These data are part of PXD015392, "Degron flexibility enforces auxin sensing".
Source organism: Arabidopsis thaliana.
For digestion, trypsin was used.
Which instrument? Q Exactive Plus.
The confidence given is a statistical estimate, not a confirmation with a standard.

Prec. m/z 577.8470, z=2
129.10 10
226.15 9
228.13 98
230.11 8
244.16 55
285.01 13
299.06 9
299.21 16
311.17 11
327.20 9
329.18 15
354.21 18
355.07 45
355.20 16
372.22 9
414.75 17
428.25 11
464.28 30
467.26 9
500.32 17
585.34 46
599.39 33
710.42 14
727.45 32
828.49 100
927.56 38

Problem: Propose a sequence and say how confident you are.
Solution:
1. GGIVTQVKQPK, confident, 99%

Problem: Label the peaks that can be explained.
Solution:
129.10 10 y1-18
226.15 9 y2-18
228.13 98 b3
230.11 8 int(TQ)
244.16 55 y2
285.01 13 ?
299.06 9 ?
299.21 16 a4
311.17 11 int(VTQ-18)
327.20 9 b4
329.18 15 int(VTQ)
354.21 18 y3-18
355.07 45 ?
355.20 16 y3-17
372.22 9 y3
414.75 17 y7^2
428.25 11 b5
464.28 30 y8^2
467.26 9 ?
500.32 17 y4
585.34 46 ?
599.39 33 y5
710.42 14 y6-17
727.45 32 y6
828.49 100 y7
927.56 38 y8